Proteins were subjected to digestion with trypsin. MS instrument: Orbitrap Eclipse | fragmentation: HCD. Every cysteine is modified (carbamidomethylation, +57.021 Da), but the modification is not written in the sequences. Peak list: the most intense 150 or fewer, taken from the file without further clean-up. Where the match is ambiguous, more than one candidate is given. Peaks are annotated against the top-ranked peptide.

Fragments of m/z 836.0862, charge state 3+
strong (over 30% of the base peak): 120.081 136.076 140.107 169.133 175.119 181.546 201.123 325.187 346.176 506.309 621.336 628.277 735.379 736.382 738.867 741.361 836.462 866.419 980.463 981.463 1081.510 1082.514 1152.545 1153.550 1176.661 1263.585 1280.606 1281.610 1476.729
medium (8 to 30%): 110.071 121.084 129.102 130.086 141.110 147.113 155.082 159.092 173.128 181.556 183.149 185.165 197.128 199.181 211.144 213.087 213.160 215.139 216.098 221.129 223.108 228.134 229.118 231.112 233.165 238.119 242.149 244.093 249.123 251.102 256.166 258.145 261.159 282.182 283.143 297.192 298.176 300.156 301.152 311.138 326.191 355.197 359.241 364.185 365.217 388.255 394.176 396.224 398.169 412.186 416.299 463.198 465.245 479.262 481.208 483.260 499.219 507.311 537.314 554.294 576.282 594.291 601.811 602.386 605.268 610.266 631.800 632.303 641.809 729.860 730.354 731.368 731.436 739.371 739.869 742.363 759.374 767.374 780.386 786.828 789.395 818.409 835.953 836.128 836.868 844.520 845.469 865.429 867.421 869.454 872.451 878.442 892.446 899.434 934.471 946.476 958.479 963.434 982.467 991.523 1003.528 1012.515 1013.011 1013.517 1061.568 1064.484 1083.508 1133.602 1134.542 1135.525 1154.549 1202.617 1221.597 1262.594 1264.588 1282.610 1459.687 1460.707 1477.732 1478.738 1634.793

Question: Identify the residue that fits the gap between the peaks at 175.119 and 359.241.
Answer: The separation is 184.122, consistent with lysine (K) with propionylation at residue mass 184.121.

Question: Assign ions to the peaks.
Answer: y9 (1152.545), y8 (1081.510), y5 (735.379), imm Y (136.076), imm F (120.081), internal PVQ (325.187), y6 (866.419), y7 (980.463), y1 (175.119), y10 (1280.606), y9 13C (1153.550), y3 (506.309), internal PV-CO (169.133), y7 13C (981.463), y4 (621.336), b3-H2O (346.176), y8 13C (1082.514), b6-H2O (741.361), y5 13C (736.382), y10-NH3 (1263.585), y10 13C (1281.610), y12 (1476.729), y12 2+ (738.867), b2 (201.123), b9-H2O (1012.515), internal FT (249.123), y10-NH3 13C (1264.588), y6 13C (867.421), y12-NH3 2+ (730.354), internal PV (197.128), y12 13C (1477.732), b6-H2O 13C (742.363), b6 (759.374), internal TN (216.098), y9-NH3 (1135.525), y12 2+ 13C (739.371), y2 (359.241), a2 (173.128), internal YF-CO (283.143), b5-H2O (594.291), internal FI-CO (233.165), y10-H2O 2+ (631.800), y10-H2O (1262.594), y9-H2O (1134.542), y12-H2O 2+ (729.860), y12 2+ 13C2 (739.869), internal PVQA (396.224), y8-NH3 (1064.484), internal YFT-H2O (394.176), b9-H2O 13C (1013.517), internal SY-CO (223.108), internal SYF (398.169), y14 (1634.793), internal PVQ 13C (326.191), internal SY (251.102), y7-NH3 (963.434), y13-H2O 2+ (780.386), y7 13C2 (982.467), y9 13C2 (1154.549), y10-H2O 2+ 13C (632.303), internal VQ (228.134), internal TPV (298.176), y10 13C2 (1282.610), internal FI (261.159), b7 (872.451), internal GTPV (355.197), internal YFT (412.186), internal FT-CO (221.129), y8 13C2 (1083.508), y3 13C (507.311), y13 2+ (789.395), internal YF (311.138), imm F 13C (121.084), internal SYFT (499.219), y12 13C2 (1478.738), b3 (364.185), internal FT-H2O (231.112), internal QAT (301.152)

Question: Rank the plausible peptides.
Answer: ISYFTFIGTPVQATNMNDFK[Propionyl]R
ID confidence: 90%

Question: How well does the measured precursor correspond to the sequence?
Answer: The theoretical m/z is 836.0860, which gives an error of +0.2 ppm.

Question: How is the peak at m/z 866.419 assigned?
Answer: You are looking at y6 at m/z 866.419, which corresponds to the last 6 residues (MNDFKR), charge 1+.

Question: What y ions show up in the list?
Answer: y1, y2, y3, y4, y5, y6, y7, y8, y9, y10, y12, y13 and y14.

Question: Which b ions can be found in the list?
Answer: b2, b3, b6 and b7.